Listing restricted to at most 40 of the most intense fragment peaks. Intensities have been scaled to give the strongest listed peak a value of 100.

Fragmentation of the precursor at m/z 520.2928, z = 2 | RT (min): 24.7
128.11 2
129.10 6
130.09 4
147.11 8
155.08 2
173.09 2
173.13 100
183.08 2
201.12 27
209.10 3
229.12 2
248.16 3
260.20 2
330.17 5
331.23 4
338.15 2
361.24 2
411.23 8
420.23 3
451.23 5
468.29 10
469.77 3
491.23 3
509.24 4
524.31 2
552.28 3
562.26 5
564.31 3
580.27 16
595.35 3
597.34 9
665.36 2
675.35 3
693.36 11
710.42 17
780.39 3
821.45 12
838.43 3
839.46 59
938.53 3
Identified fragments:
129.10 → y1-H2O
130.09 → y1-NH3
147.11 → y1
173.13 → a2
201.12 → b2
209.10 → internal-HA
229.12 → internal-VE
260.20 → y2
330.17 → b3
331.23 → y3
338.15 → internal-EHA
411.23 → y7-H2O++
420.23 → y7++
451.23 → internal-LEHA
468.29 → y4
469.77 → y8++
509.24 → internal-ELEH
597.34 → y5
710.42 → y6
780.39 → b7
821.45 → y7-H2O
839.46 → y7
938.53 → y8
Assignment: TVELEHAIK (confident)
PTMs: none
Formula: C46H78N12O15
Calculated monoisotopic mass: 1038.5710 Da
Share of listed intensity explained: 82%
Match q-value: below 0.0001
Order not shown by the fragments: none
Further peaks fit a co-eluting peptide: EAGGEAYLTK, 2+, precursor 519.76. Ions: y2 248.16, y3 361.24, y4 524.31, y5 595.35, y8 838.43

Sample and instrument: Species in the dataset: Sulfurospirillum multivorans and Sulfurospirillum cavolei NBRC 109482. Experimental condition: material: cells; extract: crude extract, short SDS gel cleanup. Enzyme used for proteolysis: trypsin. The spectra come from Orbitrap Fusion, and fragmentation was by HCD.